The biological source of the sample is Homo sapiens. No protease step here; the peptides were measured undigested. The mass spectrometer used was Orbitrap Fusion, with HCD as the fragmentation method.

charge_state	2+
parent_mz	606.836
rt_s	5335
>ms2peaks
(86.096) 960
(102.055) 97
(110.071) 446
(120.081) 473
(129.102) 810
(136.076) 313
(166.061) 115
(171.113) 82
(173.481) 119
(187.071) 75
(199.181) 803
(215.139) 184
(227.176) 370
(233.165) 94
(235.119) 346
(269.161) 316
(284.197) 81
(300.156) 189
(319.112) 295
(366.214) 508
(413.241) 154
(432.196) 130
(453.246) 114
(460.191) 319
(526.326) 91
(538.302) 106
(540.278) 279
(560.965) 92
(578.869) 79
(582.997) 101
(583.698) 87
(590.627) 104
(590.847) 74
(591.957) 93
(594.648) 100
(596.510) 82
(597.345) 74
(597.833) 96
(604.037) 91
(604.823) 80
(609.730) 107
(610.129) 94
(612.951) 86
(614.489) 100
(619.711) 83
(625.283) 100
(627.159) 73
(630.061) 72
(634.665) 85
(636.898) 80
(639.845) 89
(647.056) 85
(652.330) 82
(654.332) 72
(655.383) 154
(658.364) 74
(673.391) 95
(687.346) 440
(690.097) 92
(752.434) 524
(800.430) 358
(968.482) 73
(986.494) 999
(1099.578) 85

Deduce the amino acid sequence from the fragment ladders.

The neutral mass of the precursor (m/z 606.836, 2+) is 1211.657 Da.

y series | from C-terminus | start H2O + H+ (19.018):
y2 269.161: +250.143 = a gap that fits H + L/I (order open)
y3 366.214: +97.053 = P
y4 453.246: +87.032 = S
y5 540.278: +87.032 = S
y6 687.346: +147.068 = F
y7 800.430: +113.084 = L/I
y? 986.494: +186.064 = a gap that fits W, or A + D, or E + G (order open)
y? 1099.578: +113.084 = L/I
Whole peptide (MH+) minus the last y ion: 113.09 = L/I

b ladder from the N-terminus, baseline proton = 1.007:
b2 227.176: +226.169 = maybe L/I + L/I
b3 284.197: +57.021 = G
b4 413.241: +129.044 = E
b5 526.326: +113.085 = L/I
b6 673.391: +147.065 = F

From these steps alone: LLGELFSSP[250.143]. L stands for leucine or isoleucine, which have the same mass.

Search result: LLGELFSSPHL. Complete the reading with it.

- HL: calculated 250.143, observed 250.143
The whole peptide comes to 1211.655 Da, against 1211.657 measured.

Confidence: confident, 99%
Peak annotations: 86.096 [imm L/I], 102.055 [imm E], 110.071 [imm H], 120.081 [imm F], 171.113 [int LG], 187.071 [int GE], 199.181 [a2], 227.176 [b2], 235.119 [int PH], 269.161 [y2], 284.197 [b3], 300.156 [int LGE], 366.214 [y3], 413.241 [b4], 453.246 [y4], 526.326 [b5], 540.278 [y5], 597.833 [p-H2O²⁺], 655.383 [b6-H2O], 673.391 [b6], 687.346 [y6], 800.430 [y7], 968.482 [y9-H2O], 986.494 [y9], 1099.578 [y10]